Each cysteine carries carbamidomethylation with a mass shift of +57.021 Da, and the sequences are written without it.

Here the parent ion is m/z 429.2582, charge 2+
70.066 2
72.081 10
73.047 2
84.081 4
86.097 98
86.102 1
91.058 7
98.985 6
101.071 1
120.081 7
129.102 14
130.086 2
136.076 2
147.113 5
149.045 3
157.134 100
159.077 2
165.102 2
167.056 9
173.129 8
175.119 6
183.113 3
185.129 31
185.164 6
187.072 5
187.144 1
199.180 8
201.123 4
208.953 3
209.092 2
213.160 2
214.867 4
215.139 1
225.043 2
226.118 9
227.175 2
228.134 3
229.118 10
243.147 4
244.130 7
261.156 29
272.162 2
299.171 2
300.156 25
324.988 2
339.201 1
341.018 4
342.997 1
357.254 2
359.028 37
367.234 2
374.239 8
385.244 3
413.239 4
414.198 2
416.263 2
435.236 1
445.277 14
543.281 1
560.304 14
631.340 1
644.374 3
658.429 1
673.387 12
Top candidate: ALLDALNK
Match confidence: 99%
Runners-up: none
Mods: none | Monoisotopic mass: 856.5018 Da | Error: +0.0 ppm | Matched intensity: 72% | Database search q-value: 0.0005 | Neutral mass: 856.502 Da | Residues whose order the peaks leave open: A1-L2
Labelled peaks: {"y1": 147.11, "y2": 261.16, "y3": 374.24, "y4": 445.28, "y5": 560.30, "y6": 673.39, "b2": 185.13, "b4": 413.24, "y1-H2O": 129.10, "y1-NH3": 130.09, "y2-H2O": 243.15, "y2-NH3": 244.13, "y5-NH3": 543.28, "a2": 157.13, "a4": 385.24, "internal-DA-CO": 159.08, "internal-DA": 187.07, "internal-LL-CO": 199.18, "internal-LD-CO": 201.12, "internal-LL": 227.18, "internal-LN": 228.13, "internal-LD": 229.12, "internal-ALN": 299.17, "internal-LDA": 300.16, "internal-DALN": 414.20, "imm(K-NH3)": 84.08, "imm(L/I)": 86.10}

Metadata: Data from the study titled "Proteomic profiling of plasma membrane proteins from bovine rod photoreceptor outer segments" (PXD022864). Species listed for the study: Bos taurus and Mus musculus. Conditions of this sample: material: retina serial section; section number: 5. The peptides result from digestion with trypsin. Peptides were fragmented with HCD and the spectra were recorded on Q Exactive HF.